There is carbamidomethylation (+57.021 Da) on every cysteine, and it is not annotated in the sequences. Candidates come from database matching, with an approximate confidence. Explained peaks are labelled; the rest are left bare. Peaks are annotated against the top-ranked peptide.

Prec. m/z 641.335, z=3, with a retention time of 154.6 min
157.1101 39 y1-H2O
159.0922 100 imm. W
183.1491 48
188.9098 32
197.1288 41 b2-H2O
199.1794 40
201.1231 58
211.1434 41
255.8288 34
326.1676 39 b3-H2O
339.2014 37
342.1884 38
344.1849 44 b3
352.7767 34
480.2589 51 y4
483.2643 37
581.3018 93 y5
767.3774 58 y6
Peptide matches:
- ITELLLEVDEWTGFTR: 0.90
Modified residues: none
Molecular formula: C88H136N20O28
Explained intensity: 54%
Backbone bonds with an ion: 4 of 15
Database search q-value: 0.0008
From protein: Hypothetical transposase for transposon Tn4378 (tnpA, Q5NUZ0)
Organism: Cupriavidus metallidurans
Order taken from the database: I1-E3, L4-E10, G13-R16

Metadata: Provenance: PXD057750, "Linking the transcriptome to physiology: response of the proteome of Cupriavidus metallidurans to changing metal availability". Sample origin: Cupriavidus metallidurans CH34. Sample details: medium: Tris-buffered mineral salt medium with sodium gluconate. The protease used was trypsin. Measured on Orbitrap Exploris 480 (HCD).